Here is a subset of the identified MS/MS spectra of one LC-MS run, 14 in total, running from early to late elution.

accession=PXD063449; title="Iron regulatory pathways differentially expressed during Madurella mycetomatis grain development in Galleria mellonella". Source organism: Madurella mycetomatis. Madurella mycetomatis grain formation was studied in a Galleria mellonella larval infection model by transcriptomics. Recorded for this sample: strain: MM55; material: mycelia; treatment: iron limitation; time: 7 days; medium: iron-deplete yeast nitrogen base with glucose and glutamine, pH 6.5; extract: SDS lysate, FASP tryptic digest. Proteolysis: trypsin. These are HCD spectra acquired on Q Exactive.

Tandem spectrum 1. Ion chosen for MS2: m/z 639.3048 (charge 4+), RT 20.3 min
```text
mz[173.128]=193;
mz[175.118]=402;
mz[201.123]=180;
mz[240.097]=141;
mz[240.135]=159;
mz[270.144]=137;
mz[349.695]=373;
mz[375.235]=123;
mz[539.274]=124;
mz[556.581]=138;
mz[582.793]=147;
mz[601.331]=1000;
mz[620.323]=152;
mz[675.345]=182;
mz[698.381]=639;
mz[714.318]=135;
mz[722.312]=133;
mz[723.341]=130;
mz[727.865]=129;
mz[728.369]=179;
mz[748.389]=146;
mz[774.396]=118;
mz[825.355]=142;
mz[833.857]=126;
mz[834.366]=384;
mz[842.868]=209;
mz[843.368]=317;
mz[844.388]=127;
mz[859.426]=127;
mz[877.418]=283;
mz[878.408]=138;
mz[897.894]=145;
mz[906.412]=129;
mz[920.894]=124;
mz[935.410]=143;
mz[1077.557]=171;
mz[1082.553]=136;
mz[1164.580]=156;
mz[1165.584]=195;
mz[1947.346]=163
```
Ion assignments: y1 = 175.118, y3 = 375.235, y5 = 601.331, y6 = 698.381, y6++ = 349.695, y10 = 1082.553, y13++ = 727.865, b6 = 834.366, b13++ = 842.868, y12-H2O++ = 675.345, b2-H2O = 240.097, b13-H2O++ = 833.857, internal-SL-CO = 173.128, internal-SL = 201.123, internal-ATP = 270.144, y13++ isotope = 728.369, b13++ isotope = 843.368
Ranking:
#1 EQYREQEHSERPDATPPESLR: good
Calculated monoisotopic mass: 2553.1844 Da
Bond coverage: 8 of 20

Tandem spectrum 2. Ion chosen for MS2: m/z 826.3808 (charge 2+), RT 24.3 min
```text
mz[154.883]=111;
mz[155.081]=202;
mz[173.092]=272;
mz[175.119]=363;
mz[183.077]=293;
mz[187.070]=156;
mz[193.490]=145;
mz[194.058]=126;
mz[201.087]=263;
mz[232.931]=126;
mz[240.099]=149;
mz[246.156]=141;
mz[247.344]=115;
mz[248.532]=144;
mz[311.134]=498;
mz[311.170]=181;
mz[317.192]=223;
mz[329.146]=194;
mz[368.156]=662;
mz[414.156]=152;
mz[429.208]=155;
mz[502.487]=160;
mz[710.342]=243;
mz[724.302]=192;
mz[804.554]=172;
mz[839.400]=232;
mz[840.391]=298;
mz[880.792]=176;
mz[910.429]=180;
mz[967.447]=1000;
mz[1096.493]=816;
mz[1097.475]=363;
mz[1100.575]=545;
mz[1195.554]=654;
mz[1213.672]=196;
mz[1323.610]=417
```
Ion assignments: y1 = 175.119, y2 = 246.156, y3 = 317.192, y6 = 710.342, y7 = 839.400, y8 = 910.429, y9 = 967.447, y10 = 1096.493, y11 = 1195.554, y13 = 1323.610, b2 = 201.087, b3 = 329.146, y4-NH3 = 429.208, b2-H2O = 183.077, b3-H2O = 311.134, b4-H2O = 368.156, a2 = 173.092, internal-EG = 187.070
Ranking:
#1 EAQGAVEGAEYTEAAR: firm
Calculated monoisotopic mass: 1650.7485 Da
Bond coverage: 11 of 15

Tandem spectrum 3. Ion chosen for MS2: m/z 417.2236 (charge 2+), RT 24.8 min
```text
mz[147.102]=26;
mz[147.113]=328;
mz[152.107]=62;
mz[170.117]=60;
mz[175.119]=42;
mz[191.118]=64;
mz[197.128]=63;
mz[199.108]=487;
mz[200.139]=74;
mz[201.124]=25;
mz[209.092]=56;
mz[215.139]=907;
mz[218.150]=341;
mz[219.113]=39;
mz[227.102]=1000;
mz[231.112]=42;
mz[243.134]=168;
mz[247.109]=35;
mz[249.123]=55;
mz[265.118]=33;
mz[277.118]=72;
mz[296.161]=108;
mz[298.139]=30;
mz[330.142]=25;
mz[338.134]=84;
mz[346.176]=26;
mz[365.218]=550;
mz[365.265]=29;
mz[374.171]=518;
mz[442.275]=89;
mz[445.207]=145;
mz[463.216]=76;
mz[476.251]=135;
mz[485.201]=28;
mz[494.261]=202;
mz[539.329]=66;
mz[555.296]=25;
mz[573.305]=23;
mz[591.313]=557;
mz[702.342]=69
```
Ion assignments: y1 = 147.113, y2 = 218.150, y3 = 365.218, y4 = 494.261, y5 = 591.313, y5++ = 296.161, b2 = 243.134, y2-H2O = 200.139, y2-NH3 = 201.124, y4-H2O = 476.251, y5-H2O = 573.305, y6-H2O = 702.342, a2 = 215.139, internal-FA-CO = 191.118, internal-EP-CO = 199.108, internal-EP-H2O = 209.092, internal-FA = 219.113, internal-EP = 227.102, internal-EF-CO = 249.123, internal-EF = 277.118, internal-PEF = 374.171, internal-PEFA = 445.207
Ranking:
#1 LEPEFAK: firm
Calculated monoisotopic mass: 832.4331 Da
Bond coverage: 5 of 6

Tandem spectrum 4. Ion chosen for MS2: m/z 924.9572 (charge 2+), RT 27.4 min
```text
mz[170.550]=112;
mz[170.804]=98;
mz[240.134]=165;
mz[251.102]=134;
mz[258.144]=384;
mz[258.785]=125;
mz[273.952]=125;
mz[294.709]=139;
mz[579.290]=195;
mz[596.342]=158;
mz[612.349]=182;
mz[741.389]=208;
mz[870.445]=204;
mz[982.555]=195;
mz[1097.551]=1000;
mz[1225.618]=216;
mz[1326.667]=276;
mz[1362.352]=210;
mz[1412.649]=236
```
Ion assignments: b5 = 612.349, b6 = 741.389, b9 = 1097.551, b10 = 1225.618, y2-NH3 = 258.144
Ranking:
#1 VNRLEEQLDQEGYQK: good
Calculated monoisotopic mass: 1847.9014 Da
Bond coverage: 4 of 14

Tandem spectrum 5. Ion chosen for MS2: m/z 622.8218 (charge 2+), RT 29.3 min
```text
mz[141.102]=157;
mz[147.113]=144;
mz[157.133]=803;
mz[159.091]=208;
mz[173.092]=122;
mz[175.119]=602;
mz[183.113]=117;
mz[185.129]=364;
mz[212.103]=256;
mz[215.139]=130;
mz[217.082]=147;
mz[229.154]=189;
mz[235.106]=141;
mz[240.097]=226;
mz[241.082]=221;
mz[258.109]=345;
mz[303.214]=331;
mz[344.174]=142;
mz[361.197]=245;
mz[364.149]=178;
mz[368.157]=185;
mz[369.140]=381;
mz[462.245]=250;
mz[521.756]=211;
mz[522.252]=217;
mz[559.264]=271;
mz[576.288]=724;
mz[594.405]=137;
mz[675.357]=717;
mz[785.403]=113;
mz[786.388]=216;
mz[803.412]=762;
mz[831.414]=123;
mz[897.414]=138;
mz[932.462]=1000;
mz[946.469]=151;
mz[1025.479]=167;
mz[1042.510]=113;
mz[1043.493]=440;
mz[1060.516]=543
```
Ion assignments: y1 = 175.119, y2 = 361.197, y3 = 462.245, y4 = 576.288, y5 = 675.357, y6 = 803.412, y7 = 932.462, y8 = 1060.516, b2 = 185.129, y2-NH3 = 344.174, y4-NH3 = 559.264, y6-H2O = 785.403, y6-NH3 = 786.388, y8-H2O = 1042.510, y8-NH3 = 1043.493, y8-H2O++ = 521.756, y8-NH3++ = 522.252, a2 = 157.133, internal-QE-H2O = 240.097, internal-QE = 258.109, Imm-W = 159.091
Ranking:
#1 ALQEQVNTWR: firm
Calculated monoisotopic mass: 1243.6309 Da
Bond coverage: 8 of 9

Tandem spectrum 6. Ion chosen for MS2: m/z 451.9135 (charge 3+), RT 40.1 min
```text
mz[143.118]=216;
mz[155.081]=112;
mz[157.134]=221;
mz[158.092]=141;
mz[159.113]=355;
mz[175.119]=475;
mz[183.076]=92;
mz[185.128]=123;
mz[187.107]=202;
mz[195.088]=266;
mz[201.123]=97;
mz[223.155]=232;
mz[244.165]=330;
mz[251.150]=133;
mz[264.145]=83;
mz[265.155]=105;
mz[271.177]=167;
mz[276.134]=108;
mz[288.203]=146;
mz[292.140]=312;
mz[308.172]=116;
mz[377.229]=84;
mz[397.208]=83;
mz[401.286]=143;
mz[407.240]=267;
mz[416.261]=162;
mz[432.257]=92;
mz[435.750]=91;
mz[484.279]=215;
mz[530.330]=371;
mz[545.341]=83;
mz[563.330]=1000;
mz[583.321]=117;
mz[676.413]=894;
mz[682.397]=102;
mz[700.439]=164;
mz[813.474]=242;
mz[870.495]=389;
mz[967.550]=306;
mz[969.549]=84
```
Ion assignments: y1 = 175.119, y2 = 288.203, y3 = 416.261, y4 = 563.330, y5 = 676.413, y6 = 813.474, y6++ = 407.240, y7 = 870.495, y7++ = 435.750, y8 = 967.550, y8++ = 484.279, b2 = 185.128, y1-NH3 = 158.092, y2-NH3 = 271.177, a2 = 157.134, a3 = 244.165, internal-PG = 155.081, internal-GH = 195.088, internal-HI-CO = 223.155, internal-HI = 251.150, internal-FQ = 276.134, internal-PGH = 292.140, internal-GHI = 308.172
Ranking:
#1 IASDPGHIFQIR: firm
Calculated monoisotopic mass: 1352.7201 Da
Bond coverage: 9 of 11

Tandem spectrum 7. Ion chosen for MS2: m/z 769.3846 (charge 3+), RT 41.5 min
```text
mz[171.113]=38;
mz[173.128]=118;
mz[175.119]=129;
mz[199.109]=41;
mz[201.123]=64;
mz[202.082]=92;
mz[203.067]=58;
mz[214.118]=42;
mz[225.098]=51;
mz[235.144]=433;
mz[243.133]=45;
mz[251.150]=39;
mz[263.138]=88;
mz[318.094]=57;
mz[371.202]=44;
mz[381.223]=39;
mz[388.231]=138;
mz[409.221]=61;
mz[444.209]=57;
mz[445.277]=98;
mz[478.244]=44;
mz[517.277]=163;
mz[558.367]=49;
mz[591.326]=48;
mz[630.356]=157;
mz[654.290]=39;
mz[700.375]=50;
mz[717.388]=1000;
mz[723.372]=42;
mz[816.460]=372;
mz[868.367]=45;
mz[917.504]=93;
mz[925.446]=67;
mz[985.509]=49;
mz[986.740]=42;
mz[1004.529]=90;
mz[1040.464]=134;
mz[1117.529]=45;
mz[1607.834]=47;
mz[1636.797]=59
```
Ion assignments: y1 = 175.119, y3 = 388.231, y4 = 517.277, y5 = 630.356, y6 = 717.388, y7 = 816.460, y8 = 917.504, y9 = 1004.529, b2 = 263.138, b9 = 985.509, y3-NH3 = 371.202, a2 = 235.144, internal-SI-CO = 173.128, internal-SI = 201.123, internal-NS = 202.082, internal-SD = 203.067, internal-NV = 214.118, internal-HS = 225.098, internal-LE = 243.133, internal-LH = 251.150, internal-SDD = 318.094, internal-GTLH = 409.221, internal-SLEN = 444.209
Ranking:
#1 YVGTLHSINSDDSTVSLENVR: good
Calculated monoisotopic mass: 2305.1186 Da
Bond coverage: 10 of 20

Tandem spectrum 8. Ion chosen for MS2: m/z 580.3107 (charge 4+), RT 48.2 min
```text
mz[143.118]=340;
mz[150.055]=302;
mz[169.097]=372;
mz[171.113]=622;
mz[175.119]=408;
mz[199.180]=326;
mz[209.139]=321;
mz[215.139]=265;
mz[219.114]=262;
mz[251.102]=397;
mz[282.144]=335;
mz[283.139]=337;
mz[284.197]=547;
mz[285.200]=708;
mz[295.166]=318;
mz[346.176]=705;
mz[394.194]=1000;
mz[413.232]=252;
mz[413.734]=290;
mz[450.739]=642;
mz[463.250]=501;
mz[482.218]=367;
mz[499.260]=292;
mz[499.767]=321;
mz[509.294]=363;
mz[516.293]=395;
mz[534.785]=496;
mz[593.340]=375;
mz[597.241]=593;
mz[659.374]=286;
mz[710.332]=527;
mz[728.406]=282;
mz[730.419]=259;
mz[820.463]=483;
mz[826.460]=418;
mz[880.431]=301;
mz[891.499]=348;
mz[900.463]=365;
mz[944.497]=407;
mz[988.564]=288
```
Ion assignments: y4 = 463.250, y6 = 659.374, b8++ = 394.194, b9 = 900.463, b9++ = 450.739, b10++ = 499.260, b11++ = 534.785, y7-H2O = 728.406, a2 = 209.139, internal-VLA = 284.197
Ranking:
#1 HVLAGHGDIPAILYDSPVTNTK: good
Calculated monoisotopic mass: 2317.2066 Da
Bond coverage: 6 of 21

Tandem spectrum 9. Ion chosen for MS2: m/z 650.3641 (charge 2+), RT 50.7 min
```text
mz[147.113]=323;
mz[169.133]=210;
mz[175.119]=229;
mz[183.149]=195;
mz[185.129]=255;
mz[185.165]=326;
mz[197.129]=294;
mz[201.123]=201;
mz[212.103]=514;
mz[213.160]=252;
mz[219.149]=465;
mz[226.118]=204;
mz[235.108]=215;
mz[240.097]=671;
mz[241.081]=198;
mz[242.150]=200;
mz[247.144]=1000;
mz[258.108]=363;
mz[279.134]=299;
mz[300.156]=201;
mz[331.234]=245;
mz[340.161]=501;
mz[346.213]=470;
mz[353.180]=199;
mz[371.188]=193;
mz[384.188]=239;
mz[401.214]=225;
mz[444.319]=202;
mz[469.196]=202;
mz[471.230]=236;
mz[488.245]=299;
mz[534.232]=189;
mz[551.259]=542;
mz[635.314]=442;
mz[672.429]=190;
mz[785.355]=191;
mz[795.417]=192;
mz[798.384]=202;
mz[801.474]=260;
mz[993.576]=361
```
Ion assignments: y1 = 147.113, y3 = 331.234, y4 = 444.319, y6 = 672.429, y7 = 801.474, b2 = 258.108, b3 = 371.188, b2-H2O = 240.097, b2-NH3 = 241.081, b3-H2O = 353.180, internal-DLA = 300.156
Ranking:
#1 EQLQEIDLAIK: firm
Calculated monoisotopic mass: 1298.7082 Da
Bond coverage: 7 of 10

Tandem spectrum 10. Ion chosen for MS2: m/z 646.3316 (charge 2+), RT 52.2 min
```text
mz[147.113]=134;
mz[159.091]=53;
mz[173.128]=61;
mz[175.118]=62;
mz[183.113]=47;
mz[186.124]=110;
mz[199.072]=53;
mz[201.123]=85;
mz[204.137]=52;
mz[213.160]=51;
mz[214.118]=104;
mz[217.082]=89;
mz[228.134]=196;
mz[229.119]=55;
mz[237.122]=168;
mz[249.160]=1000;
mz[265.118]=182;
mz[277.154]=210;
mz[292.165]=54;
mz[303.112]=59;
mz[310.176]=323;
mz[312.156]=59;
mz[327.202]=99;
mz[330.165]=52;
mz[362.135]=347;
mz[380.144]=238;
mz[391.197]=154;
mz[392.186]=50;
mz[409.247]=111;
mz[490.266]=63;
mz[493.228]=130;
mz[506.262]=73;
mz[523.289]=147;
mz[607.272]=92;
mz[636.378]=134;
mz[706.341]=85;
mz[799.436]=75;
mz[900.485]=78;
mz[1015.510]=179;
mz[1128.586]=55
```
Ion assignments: y1 = 147.113, y2 = 310.176, y3 = 409.247, y4 = 523.289, y5 = 636.378, y6 = 799.436, y7 = 900.485, y8 = 1015.510, y9 = 1128.586, b2 = 277.154, b3 = 392.186, b4 = 493.228, y2-H2O = 292.165, y4-NH3 = 506.262, a2 = 249.160, internal-NV-CO = 186.124, internal-DT-H2O = 199.072, internal-LD-CO = 201.123, internal-NV = 214.118, internal-DT = 217.082, internal-LN = 228.134, internal-LD = 229.119, internal-TY-CO = 237.122, internal-TY = 265.118, internal-LDT-H2O = 312.156, internal-LNV = 327.202, internal-LDT = 330.165, internal-DTY-H2O = 362.135, internal-DTY = 380.144, internal-YLN = 391.197, internal-YLNV = 490.266
Ranking:
#1 YLDTYLNVYK: firm
Calculated monoisotopic mass: 1290.6496 Da
Bond coverage: 9 of 9

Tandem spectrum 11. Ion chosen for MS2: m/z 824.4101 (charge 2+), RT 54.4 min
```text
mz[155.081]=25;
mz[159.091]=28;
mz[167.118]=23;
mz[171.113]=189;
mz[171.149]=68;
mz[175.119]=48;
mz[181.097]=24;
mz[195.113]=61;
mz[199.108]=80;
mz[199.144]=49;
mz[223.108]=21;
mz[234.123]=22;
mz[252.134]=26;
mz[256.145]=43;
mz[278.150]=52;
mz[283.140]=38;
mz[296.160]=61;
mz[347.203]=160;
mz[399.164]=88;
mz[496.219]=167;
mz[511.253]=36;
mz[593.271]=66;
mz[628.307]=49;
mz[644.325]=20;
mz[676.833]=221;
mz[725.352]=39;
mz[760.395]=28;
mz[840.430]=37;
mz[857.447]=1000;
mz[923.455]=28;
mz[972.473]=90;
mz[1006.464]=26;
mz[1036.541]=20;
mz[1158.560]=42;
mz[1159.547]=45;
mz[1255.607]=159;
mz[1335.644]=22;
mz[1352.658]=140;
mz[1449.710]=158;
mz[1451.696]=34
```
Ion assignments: y1 = 175.119, y3 = 347.203, y7 = 760.395, y8 = 857.447, y9 = 972.473, y10 = 1158.560, y11 = 1255.607, y11++ = 628.307, y12 = 1352.658, y12++ = 676.833, y13 = 1449.710, y13++ = 725.352, b2 = 199.108, b3 = 296.160, y12-NH3 = 1335.644, b2-H2O = 181.097, b3-H2O = 278.150, a2 = 171.113, internal-PP-CO = 167.118, internal-PP = 195.113, internal-PAN = 283.140, internal-PWD = 399.164, internal-PPWD = 496.219, internal-PANLD = 511.253, internal-PPPWD = 593.271, Imm-W = 159.091
Ranking:
#1 TPPPPWDPANLDATR: firm
Calculated monoisotopic mass: 1646.8053 Da
Bond coverage: 9 of 14

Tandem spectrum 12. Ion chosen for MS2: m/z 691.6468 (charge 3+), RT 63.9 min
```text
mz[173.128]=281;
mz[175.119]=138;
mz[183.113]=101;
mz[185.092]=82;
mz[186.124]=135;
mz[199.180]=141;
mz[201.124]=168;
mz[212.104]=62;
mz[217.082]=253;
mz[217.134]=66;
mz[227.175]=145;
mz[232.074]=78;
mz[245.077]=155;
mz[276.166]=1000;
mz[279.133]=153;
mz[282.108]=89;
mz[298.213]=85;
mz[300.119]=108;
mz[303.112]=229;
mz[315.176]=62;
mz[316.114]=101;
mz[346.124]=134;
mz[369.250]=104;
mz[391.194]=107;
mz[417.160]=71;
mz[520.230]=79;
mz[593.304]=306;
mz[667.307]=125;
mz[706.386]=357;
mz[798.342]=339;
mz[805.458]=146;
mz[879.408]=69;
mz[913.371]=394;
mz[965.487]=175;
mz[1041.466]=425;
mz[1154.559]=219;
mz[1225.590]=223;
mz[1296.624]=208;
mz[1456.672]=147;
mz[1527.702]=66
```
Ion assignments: y1 = 175.119, y2 = 276.166, y3 = 391.194, y4 = 520.230, y5 = 667.307, y6 = 798.342, y7 = 913.371, y8 = 1041.466, y9 = 1154.559, y10 = 1225.590, y11 = 1296.624, y12 = 1456.672, y13 = 1527.702, b2 = 201.124, b2-H2O = 183.113, a2 = 173.128, internal-TD = 217.082, internal-AC[Carbamidomethyl] = 232.074, internal-DE = 245.077, internal-AC[Carbamidomethyl]A = 303.112, internal-DEA = 316.114, internal-TDE = 346.124, internal-TDEA = 417.160
Ranking:
#1 VTTDEAC[Carbamidomethyl]AAIKDMFEDTR: firm
Calculated monoisotopic mass: 2071.9191 Da
Bond coverage: 14 of 17

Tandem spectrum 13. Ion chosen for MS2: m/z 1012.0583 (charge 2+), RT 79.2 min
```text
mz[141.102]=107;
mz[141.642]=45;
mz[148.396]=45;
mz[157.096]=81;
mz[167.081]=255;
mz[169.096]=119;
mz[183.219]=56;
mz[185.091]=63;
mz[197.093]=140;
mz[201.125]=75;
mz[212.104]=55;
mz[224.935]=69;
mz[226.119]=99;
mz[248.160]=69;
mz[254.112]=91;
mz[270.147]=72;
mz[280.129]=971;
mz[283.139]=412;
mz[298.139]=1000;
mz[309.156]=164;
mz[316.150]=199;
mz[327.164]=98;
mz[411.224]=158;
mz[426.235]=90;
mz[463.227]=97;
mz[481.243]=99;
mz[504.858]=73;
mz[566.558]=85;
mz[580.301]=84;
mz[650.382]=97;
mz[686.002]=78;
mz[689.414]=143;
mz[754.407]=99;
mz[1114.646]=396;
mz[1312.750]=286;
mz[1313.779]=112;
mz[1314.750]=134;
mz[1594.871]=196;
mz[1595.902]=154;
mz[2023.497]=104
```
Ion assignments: y2 = 248.160, y6 = 689.414, y10 = 1114.646, y12 = 1312.750, y15 = 1594.871, b3 = 316.150, b2-H2O = 197.093, b3-H2O = 298.139, b4-H2O = 411.224, internal-PAN = 283.139, internal-TPQ-H2O = 309.156, internal-TPQ = 327.164, internal-PQTV = 426.235, internal-PANPT = 481.243
Ranking:
#1 [Acetyl]-ATTIPANPTPQTVSQLLTK: good
Calculated monoisotopic mass: 2022.0997 Da
Bond coverage: 6 of 18

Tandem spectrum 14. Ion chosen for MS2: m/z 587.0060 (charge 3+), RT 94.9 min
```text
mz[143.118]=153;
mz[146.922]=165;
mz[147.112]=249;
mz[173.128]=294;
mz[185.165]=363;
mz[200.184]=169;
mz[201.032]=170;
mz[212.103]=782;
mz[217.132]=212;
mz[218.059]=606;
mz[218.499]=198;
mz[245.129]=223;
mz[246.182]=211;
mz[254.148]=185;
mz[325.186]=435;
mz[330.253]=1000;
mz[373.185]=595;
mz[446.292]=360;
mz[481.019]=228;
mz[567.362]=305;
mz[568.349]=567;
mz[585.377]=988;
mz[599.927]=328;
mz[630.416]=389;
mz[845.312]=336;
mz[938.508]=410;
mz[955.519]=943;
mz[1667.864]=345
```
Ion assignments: y1 = 147.112, y2 = 246.182, y4 = 446.292, y6 = 630.416, b2 = 218.059
Ranking:
#1 GC[Carbamidomethyl]IVSAELSVLALSIVK: good
Calculated monoisotopic mass: 1757.9961 Da
Bond coverage: 5 of 16